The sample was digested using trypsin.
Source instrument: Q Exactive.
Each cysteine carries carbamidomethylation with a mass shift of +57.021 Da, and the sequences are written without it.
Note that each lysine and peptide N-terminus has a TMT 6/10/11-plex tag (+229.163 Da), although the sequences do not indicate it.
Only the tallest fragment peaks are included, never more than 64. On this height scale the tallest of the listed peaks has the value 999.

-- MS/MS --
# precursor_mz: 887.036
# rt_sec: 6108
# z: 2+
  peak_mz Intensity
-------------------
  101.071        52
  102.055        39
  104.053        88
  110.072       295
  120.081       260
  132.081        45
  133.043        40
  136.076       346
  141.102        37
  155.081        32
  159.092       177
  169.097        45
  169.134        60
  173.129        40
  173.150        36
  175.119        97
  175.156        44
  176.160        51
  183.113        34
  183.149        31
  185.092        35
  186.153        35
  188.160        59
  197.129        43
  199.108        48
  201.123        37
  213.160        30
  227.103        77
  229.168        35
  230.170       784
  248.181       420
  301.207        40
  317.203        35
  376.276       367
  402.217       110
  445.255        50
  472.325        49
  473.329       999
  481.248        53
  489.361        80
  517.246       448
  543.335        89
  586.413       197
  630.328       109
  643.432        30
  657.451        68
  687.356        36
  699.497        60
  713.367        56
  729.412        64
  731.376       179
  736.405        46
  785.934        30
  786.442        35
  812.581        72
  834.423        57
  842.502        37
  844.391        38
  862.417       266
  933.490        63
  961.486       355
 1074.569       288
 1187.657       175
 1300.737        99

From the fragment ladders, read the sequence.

The precursor, m/z 887.036 with charge state 2+, has neutral mass 1772.057 Da.

From a start of water plus a proton (19.018), the y ions read from the C-terminal end:
y1 376.276: +357.258 = K(+229.16)
y2 473.329: +97.053 = P
y3 586.413: +113.084 = L/I
y4 699.497: +113.084 = L/I
y5 812.581: +113.084 = L/I
Delta (MH+ - last y): 960.48 = a gap, left open

Start at 1.007 (a proton) and follow the b series from the N-terminus:
b2 402.217: +401.210 = possibly D + G, after taking off the terminal +229.16 (order not shown)
b3 517.246: +115.029 = D
b4 630.328: +113.082 = L/I
b5 731.376: +101.048 = T
b6 862.417: +131.041 = M
b7 961.486: +99.069 = V
b8 1074.569: +113.083 = L/I
b9 1187.657: +113.088 = L/I
b10 1300.737: +113.080 = L/I
Remainder from the last b ion to MH+ minus water: 454.32 = possibly K(+229.16) + P (order not shown)

Result: [401.210]DLTMVLLLPK, incomplete where a mass is shown. Read L as L or I.

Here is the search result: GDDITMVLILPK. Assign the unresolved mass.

401.210 = [TMT6plex]-GD (calculated 401.211)
The whole peptide comes to 1772.052 Da, against 1772.057 measured.

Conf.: firm
Fragment annotation: 473.329 [y2], 230.170 [tag ion], 517.246 [b3], 376.276 [y1], 961.486 [b7], 1074.569 [b8], 862.417 [b6], 586.413 [y3], 731.376 [b5], 1187.657 [b9], 402.217 [b2], 630.328 [b4], 1300.737 [b10], 104.053 [M immonium], 812.581 [y5], 933.490 [a7], 699.497 [y4], 834.423 [a6], 713.367 [b5-H2O], 213.160 [internal VL]